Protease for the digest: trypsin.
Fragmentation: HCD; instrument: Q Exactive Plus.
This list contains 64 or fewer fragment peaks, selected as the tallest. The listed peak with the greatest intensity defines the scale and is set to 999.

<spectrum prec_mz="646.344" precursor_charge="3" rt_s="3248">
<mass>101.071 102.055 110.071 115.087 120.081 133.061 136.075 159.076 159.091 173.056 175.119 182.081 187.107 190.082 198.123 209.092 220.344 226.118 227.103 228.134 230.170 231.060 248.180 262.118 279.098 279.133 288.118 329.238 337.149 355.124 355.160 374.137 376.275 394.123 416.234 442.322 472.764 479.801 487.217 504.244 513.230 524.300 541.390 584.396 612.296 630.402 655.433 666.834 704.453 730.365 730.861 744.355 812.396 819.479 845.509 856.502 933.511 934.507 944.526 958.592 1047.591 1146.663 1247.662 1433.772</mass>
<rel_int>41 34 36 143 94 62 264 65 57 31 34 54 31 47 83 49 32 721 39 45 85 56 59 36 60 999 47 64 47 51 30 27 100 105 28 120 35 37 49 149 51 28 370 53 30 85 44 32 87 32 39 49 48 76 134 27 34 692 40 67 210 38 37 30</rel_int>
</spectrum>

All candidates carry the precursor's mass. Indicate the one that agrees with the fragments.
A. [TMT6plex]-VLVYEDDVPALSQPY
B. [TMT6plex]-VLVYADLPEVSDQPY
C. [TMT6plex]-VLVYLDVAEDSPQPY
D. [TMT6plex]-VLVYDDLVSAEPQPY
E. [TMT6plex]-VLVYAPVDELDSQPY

[TMT6plex]-VLVYDDLVSAEPQPY, labeled D.

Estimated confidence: secure, 99%
Identified fragments: Q immonium at 101.071, E immonium at 102.055, Y immonium at 136.075, int. SA at 159.076, y1 at 182.081, int. VS at 187.107, int. PQ-CO at 198.123, int. EP-H2O at 209.092, int. PQ at 226.118, int. EP at 227.103, cleaved tag at 230.170, int. DD at 231.060, int. YD at 279.098, y2 at 279.133, int. SAE at 288.118, b1 at 329.238, int. EPQ-H2O at 337.149, int. EPQ at 355.160, int. YDD at 394.123, b2 at 442.322, y4-NH3 at 487.217, y4 at 504.244, b3 at 541.390, b4 at 704.453, b5 at 819.479, b6 at 934.507, b7 at 1047.591, b8 at 1146.663, b11 at 1433.772